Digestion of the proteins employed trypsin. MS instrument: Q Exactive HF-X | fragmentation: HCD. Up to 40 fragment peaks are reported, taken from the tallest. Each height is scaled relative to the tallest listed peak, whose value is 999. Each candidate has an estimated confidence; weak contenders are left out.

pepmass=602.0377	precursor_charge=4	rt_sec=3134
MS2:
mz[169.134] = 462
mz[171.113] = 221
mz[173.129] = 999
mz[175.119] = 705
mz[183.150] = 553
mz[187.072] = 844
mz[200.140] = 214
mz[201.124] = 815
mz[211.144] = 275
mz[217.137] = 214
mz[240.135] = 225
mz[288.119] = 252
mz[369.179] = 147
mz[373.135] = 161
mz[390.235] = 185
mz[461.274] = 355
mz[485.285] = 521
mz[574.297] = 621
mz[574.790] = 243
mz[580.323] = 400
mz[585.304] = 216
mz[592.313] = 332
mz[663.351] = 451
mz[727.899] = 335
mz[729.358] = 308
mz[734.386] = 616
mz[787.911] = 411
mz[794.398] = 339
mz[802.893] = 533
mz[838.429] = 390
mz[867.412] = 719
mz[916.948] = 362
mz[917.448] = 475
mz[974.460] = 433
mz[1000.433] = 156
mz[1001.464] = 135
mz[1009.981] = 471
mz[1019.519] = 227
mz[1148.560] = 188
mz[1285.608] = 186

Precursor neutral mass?
Computed: 2404.122 Da. Method: (m/z − 1.00728) × 4.

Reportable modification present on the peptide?
No, none.

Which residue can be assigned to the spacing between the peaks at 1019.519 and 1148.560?
With a residue mass of 129.043, glutamate (E) matches the gap of 129.041.

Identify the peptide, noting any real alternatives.
VTGEADVEFATHEDAVAAMAKDK
Confidence: confident, 99%
Alternatives: n/a

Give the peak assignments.
171.113 AV internal, 173.129 a2, 187.072 GE internal, 200.140 AK internal, 201.124 b2, 240.135 b3-H2O, 288.119 TGE internal, 369.179 b4-H2O, 373.135 GEAD internal, 390.235 y3, 461.274 y4, 574.297 y5-H2O, 574.790 y11^2, 592.313 y5, 663.351 y6, 729.358 y14^2, 734.386 y7, 802.893 y15^2, 867.412 y16^2, 916.948 y17^2, 917.448 y17^2 M+1, 974.460 y18^2, 1001.464 b10-H2O, 1009.981 y19^2, 1019.519 y10, 1148.560 y11, 1285.608 y12

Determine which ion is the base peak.
The peak at m/z 173.129 is assigned to a2, which represents the first 2 residues (VT), charge 1+, minus CO.

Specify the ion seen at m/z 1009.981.
m/z 1009.981 corresponds to y19^2, i.e. the last 19 residues (ADVEFATHEDAVAAMAKDK), charge 2+.

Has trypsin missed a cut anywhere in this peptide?
Missed cleavages: 1; C-terminal to K21.

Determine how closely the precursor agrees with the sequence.
The expected m/z is 602.0377, making the error 0.0 ppm.